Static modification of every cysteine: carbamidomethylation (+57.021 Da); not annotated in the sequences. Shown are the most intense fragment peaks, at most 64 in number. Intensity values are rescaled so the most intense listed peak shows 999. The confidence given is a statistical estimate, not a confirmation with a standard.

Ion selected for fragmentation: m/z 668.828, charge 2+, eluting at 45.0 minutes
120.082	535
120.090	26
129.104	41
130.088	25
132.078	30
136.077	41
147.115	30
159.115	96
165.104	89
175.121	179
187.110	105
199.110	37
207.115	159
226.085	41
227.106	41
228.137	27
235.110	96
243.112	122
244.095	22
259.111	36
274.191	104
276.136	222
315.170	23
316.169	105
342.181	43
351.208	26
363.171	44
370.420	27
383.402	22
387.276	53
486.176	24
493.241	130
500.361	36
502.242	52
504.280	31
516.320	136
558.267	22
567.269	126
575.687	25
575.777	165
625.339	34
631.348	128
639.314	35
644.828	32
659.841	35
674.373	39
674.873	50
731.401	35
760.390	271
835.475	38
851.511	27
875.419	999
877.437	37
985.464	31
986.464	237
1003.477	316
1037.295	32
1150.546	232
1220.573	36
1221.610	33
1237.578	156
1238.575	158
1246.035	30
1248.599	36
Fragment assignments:
* 175.121 = y1 +R
* 274.191 = y2 +V
* 387.276 = y3 +I
* 516.320 = y4 +E
* 631.348 = y5 +D
* 760.390 = y6 +E
* 875.419 = y7 +D
* 1003.477 = y8 +Q
* 502.242 = y8(2+)
* 1150.546 = y9 +F
* 575.777 = y9(2+)
* 1237.578 = y10 +S
* 187.110 = b2 +VS
* 985.464 = y8-H2O
* 986.464 = y8-NH3
* 493.241 = y8-H2O(2+)
* 567.269 = y9-NH3(2+)
* 316.169 = b3-H2O
* 159.115 = a2
* 207.115 = SF-CO internal
* 235.110 = SF internal
* 244.095 = QD internal
* 276.136 = FQ internal
* 363.171 = SFQ internal
* 120.082 = Imm-F
* 1238.575 = y10+i
Call: VSFQDEDEIVR
Chance of being right: 0.99
Molecular formula: C57H89N15O22; Calculated monoisotopic mass: 1335.6307 Da; Intensity explained: 78%; Order not fixed by the main ion series: none

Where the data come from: The sample was obtained from Homo sapiens. Precursor fragmentation: HCD.